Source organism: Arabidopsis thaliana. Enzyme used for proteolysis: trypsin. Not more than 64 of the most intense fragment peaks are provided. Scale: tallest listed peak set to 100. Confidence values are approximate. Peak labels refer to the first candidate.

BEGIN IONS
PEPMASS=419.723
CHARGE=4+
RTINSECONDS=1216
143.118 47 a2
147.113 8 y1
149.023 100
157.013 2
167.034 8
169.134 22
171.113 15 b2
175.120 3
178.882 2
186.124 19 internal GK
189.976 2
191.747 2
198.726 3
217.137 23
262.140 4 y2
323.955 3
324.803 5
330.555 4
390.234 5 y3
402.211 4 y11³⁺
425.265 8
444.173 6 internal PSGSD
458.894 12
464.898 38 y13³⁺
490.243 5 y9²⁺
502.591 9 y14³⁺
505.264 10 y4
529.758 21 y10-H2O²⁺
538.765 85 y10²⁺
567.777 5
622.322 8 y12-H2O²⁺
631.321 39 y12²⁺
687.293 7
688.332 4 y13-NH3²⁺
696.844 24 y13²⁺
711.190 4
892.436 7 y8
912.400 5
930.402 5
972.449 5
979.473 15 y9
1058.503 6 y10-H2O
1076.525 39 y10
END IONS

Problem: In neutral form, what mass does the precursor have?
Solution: With 1.00728 as the proton mass, (m/z − 1.00728) × 4 = 1674.863 Da.

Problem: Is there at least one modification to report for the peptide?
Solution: None to report.

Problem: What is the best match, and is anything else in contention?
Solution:
1) GLIMGKPSGSDKDKDK (confidence 99%)

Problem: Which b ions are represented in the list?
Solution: b2.

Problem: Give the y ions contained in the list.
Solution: y1, y2, y3, y4, y8, y9, y10, y11, y12, y13 and y14.

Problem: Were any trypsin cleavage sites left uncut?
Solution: 2 missed, following K12 and K14.